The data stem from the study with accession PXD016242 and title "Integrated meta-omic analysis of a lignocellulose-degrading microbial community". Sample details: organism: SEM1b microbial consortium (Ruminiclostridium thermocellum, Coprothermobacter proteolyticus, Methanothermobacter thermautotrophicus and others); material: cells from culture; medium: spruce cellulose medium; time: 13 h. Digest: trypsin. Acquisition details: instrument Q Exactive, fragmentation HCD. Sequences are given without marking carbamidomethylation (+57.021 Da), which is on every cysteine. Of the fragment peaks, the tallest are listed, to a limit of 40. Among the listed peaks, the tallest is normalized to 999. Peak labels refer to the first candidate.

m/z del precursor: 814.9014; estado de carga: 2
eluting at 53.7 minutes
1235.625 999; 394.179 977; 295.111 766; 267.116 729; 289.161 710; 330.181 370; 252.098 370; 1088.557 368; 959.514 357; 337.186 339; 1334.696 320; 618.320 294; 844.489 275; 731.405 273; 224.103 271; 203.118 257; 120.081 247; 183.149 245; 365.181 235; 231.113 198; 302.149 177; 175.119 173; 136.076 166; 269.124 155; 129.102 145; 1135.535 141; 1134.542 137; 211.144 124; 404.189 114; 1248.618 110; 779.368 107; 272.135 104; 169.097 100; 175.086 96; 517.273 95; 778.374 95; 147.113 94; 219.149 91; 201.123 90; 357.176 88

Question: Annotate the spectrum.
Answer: 120.081 immonium F, 175.119 y1, 231.113 b2-CH4SO, 267.116 a2, 272.135 y2-NH3, 289.161 y2, 295.111 b2, 330.181 b3-CH4SO, 394.179 b3, 404.189 y3, 517.273 y4, 618.320 y5, 731.405 y6, 844.489 y7, 959.514 y8, 1088.557 y9, 1235.625 y10, 1334.696 y11

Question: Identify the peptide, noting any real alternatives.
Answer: M(+15.99)FVFEDILTLDNR
Posterior probability: 0.99

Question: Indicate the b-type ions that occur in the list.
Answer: b2 and b3.

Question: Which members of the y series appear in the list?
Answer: y1, y2, y3, y4, y5, y6, y7, y8, y9, y10 and y11.

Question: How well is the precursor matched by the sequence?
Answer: The theoretical value, m/z 814.9031, yields a relative error of -2.1 ppm.